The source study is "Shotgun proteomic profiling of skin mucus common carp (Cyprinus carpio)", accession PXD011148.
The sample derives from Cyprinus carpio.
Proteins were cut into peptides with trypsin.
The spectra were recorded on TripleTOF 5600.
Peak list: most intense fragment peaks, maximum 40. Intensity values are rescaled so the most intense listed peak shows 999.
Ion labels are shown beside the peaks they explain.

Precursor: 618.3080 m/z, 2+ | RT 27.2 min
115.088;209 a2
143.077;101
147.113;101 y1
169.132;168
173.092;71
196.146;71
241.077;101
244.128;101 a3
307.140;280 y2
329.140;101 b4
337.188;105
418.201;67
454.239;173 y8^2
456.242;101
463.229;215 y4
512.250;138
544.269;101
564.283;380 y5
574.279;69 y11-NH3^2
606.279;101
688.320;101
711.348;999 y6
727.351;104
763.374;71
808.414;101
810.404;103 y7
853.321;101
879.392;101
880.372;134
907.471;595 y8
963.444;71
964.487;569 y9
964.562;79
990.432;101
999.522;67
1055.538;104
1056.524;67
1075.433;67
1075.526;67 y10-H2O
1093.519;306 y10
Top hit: AAEGPVFTGVC[Carbamidomethyl]K - 99%
Modifications: carbamidomethylation on C11; Chemical formula: C54H86N14O17S; Monoisotopic mass: 1234.6016 Da; Mass error: -0.1 ppm; Matched intensity: 64%; Measured neutral mass: 1234.601 Da